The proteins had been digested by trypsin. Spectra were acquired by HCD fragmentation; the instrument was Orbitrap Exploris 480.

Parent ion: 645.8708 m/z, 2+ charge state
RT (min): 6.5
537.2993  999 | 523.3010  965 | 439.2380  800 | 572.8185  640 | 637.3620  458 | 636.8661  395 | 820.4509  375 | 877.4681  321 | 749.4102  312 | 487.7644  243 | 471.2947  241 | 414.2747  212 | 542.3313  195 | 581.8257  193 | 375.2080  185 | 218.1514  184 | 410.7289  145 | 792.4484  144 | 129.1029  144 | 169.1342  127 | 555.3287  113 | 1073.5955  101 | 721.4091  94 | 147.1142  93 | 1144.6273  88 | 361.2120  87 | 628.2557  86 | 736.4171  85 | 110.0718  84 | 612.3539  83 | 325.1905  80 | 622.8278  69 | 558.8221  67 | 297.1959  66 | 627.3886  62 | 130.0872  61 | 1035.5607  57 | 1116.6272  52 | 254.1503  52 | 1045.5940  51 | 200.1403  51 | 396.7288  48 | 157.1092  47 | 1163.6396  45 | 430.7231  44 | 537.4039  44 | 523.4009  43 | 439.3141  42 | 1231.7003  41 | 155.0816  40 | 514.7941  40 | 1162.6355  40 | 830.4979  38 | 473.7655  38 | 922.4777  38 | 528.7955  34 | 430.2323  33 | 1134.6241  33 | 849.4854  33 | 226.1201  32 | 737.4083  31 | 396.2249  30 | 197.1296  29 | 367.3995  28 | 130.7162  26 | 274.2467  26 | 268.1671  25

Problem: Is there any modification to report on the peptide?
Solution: Negative.

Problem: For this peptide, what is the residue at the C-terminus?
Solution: K, that is, lysine.

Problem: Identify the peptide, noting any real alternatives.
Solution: RVIGEGHAGPVAK, almost certain

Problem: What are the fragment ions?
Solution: y1 at 147.1142, y2 at 218.1514, y4 at 414.2747, y5 at 471.2947, y6 at 542.3313, y8 at 736.4171, y10 at 922.4777, y11 at 1035.5607, y12 at 1134.6241, b5 at 555.3287, b6 at 612.3539, b7 at 749.4102, b7(2+) at 375.2080, b8 at 820.4509, b8(2+) at 410.7289, b9 at 877.4681, b9(2+) at 439.2380, b10(2+) at 487.7644, b11 at 1073.5955, b11(2+) at 537.2993, b12 at 1144.6273, b12(2+) at 572.8185, y1-H2O at 129.1029, y1-NH3 at 130.0872, y2-H2O at 200.1403, y12-H2O at 1116.6272, y12-H2O(2+) at 558.8221, b9-H2O(2+) at 430.2323, b9-NH3(2+) at 430.7231, a8 at 792.4484, a11 at 1045.5940, p-H2O(2+) at 636.8661, p-NH3(2+) at 637.3620, GP internal at 155.0816, PV-CO internal at 169.1342, PV internal at 197.1296, AGP internal at 226.1201, GPV internal at 254.1503, PVA internal at 268.1671, AGPV internal at 325.1905, Imm-H at 110.0718